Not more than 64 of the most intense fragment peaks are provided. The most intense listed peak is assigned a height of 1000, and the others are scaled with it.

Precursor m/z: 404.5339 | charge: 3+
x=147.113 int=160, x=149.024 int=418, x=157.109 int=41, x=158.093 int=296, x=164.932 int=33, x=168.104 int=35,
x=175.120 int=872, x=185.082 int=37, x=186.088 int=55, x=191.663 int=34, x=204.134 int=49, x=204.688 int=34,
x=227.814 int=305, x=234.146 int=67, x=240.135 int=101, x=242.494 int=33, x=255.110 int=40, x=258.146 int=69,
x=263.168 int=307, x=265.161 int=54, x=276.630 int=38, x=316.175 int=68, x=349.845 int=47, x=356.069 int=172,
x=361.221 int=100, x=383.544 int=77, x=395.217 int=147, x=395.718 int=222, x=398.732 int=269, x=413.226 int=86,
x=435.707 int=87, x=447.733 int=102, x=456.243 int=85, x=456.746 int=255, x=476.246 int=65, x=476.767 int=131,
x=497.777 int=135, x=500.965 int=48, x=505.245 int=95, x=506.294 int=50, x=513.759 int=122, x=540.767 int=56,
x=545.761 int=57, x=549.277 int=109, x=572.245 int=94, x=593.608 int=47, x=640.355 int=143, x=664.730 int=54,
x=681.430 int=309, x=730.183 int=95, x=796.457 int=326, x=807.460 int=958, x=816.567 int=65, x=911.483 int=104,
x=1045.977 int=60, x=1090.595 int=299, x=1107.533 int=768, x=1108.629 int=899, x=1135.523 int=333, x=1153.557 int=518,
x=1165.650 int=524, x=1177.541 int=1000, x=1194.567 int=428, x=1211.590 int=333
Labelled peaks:
ion	m/z
y1-H2O	157.11
a2	158.09
y1	175.12
b2	186.09
y4++	263.17
y6++	398.73
y7-NH3++	447.73
y7++	456.24
y8-NH3++	505.25
y8++	513.76
y9-NH3++	540.77
y9++	549.28
y5	681.43
y6	796.46
y7	911.48
prec	1211.59
First choice: NADDDRPPRR
Confidence in the match: very high
Mods: none
Chemical formula: C47H78N20O18
Monoisotopic mass: 1210.5803 Da
Precursor error: -0.4 ppm
Intensity explained: 27%
Source protein: Eukaryotic translation initiation factor 3 subunit A (Eif3a, P23116)
Protein positions: 991-1000
Protein's organism: Mus musculus
Observed mass: 1210.580 Da
Residues whose order the peaks leave open: P7-R9

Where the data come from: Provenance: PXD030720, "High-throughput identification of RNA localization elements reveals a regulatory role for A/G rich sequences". organism=Mus musculus. Desthiobiotinylated in vitro transcribed RNA probes on streptavidin beads incubated with differentiated CAD or N2a cell lysate; eluates TCA-precipitated, microwave-assisted trypsin digestion; nanoAcquity UPLC with Q Exactive, HCD; MaxQuant label-free. The digesting enzyme was trypsin. Acquisition was done on Q Exactive HF. Where isotope peaks gave a fragment's charge, it was converted to its singly charged m/z.